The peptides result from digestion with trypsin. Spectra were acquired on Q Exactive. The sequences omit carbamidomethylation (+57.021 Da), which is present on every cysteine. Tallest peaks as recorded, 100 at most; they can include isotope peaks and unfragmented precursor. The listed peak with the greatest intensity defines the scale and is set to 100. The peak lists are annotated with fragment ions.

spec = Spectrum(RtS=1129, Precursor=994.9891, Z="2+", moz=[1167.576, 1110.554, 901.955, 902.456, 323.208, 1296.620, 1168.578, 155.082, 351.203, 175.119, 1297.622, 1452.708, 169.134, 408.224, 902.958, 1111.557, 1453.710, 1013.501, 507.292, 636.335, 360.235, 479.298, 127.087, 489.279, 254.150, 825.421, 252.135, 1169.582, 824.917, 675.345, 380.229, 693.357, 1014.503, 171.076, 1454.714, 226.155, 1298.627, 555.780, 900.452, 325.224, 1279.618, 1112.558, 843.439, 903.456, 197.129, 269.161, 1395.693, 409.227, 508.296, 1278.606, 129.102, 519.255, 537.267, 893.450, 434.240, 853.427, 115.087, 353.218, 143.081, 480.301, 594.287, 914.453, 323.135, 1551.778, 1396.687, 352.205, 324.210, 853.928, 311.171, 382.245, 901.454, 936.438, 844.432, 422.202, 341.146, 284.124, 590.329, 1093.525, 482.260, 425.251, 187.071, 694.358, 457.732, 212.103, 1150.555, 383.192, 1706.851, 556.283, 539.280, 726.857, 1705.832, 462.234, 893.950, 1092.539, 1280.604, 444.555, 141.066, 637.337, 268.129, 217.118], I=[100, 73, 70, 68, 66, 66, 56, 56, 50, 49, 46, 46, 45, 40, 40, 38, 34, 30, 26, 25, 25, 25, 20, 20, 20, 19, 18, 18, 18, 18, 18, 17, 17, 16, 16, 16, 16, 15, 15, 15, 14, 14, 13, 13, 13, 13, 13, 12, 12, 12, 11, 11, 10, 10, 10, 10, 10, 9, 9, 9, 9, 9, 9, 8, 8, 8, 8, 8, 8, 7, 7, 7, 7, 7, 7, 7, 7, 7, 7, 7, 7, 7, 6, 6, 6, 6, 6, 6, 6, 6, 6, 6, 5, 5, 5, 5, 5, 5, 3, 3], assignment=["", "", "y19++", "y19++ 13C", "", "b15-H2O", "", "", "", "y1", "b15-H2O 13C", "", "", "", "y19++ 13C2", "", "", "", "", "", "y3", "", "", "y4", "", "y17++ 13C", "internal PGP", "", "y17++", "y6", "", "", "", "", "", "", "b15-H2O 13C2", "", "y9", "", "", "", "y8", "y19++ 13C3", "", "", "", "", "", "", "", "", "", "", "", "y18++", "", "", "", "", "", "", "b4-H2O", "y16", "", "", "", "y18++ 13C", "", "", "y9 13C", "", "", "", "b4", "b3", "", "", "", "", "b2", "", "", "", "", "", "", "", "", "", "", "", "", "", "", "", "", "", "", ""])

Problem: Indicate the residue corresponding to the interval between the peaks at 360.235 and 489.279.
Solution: Peak-to-peak difference 129.044; matches glutamate (E), residue mass 129.043.

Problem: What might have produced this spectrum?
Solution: GEPGPTGIQ(+0.98)GPPGPAGEEGKR
Match confidence: 0.90
Lower-ranked matches: none in contention

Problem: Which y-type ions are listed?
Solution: y1, y3, y4, y6, y8, y9, y16, y17, y18 and y19.

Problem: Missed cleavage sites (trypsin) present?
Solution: Yes; the enzyme missed 1, after K20.

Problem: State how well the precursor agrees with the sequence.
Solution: The m/z should be 994.9872 in theory, so the error is +1.9 ppm.

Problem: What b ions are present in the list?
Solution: b2, b3 and b4.